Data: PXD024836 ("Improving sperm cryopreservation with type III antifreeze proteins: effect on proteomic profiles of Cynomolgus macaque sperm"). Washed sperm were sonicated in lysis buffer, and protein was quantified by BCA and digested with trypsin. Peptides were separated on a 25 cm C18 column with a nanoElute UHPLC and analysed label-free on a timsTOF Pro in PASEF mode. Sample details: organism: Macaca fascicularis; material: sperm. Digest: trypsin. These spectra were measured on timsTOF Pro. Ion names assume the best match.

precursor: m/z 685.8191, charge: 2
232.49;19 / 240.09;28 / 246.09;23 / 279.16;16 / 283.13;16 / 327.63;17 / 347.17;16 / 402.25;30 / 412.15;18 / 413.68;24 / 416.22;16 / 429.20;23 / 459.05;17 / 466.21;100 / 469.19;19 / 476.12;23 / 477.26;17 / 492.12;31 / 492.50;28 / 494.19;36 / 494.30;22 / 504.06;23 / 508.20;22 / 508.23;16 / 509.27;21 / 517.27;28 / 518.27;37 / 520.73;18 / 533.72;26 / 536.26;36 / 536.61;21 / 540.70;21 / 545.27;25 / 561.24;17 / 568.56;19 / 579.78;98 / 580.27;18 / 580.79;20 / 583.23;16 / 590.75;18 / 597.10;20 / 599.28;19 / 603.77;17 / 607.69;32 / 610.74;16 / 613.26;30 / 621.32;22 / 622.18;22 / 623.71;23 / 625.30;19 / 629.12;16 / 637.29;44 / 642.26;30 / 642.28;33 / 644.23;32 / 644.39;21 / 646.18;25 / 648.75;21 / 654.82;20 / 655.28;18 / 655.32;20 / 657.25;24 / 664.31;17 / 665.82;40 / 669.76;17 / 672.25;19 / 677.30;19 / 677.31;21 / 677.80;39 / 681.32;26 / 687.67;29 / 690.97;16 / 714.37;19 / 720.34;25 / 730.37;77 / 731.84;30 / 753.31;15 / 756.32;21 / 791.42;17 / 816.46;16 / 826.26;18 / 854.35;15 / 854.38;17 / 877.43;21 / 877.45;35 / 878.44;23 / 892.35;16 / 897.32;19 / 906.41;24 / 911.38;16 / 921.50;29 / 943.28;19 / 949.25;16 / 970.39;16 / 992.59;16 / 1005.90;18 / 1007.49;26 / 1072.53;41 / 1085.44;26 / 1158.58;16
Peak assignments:
ion	m/z
y3	402.25
b5	494.19
y4	517.27
b10-NH3^2	533.72
y9^2	536.26
y10^2	579.78
y11^2	637.29
parent-NH3^2	677.31
y6	730.37
b8	854.38
y7	877.45
y10	1158.58
First choice: PDSGHFNVDNIR
Confidence in the match: 99%
Other possibilities: nothing close
PTMs: none
Chemical formula: C58H87N19O20
Explained intensity: 19%
Backbone bonds with an ion: 7 of 11
Observed mass: 1369.624 Da
Peptide ends: one end was not made by the enzyme
Residues whose order the peaks leave open: G4-H5, N7-V8, N10-R12